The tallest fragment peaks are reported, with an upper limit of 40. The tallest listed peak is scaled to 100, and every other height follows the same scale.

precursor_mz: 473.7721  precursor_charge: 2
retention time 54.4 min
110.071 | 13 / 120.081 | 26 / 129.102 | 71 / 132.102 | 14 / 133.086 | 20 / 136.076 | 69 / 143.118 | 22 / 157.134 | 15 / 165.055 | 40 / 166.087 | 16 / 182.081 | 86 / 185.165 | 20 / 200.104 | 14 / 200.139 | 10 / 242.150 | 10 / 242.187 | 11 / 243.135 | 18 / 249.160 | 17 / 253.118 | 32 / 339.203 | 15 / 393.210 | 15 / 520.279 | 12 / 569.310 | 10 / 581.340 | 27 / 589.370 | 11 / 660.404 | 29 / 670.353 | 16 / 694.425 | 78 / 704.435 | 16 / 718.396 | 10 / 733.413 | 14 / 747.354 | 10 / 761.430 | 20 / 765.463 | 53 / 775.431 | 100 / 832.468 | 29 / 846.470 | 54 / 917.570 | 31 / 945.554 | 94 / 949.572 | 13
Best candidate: AKLNPGIAY
How sure: very high
Modified residues: none | Chemical formula: C44H71N11O12 | Backbone bonds with an ion: 5 of 8 | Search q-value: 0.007 | Protein match: TBC1 domain family member 13 (TBC1D13, Q9NVG8) | Measured neutral mass: 945.530 Da
Ions assigned:
136.076	imm(Y)
182.081	y1
200.139	b2
242.150	int(GIA)
253.118	y2
339.203	b7-NH3++
520.279	y5
581.340	b6
694.425	b7
765.463	b8

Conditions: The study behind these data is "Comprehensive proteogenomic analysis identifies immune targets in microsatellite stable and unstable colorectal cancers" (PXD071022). The material is from Homo sapiens. The peptides were analyzed without enzymatic digestion. Acquisition instrument: Orbitrap Ascend.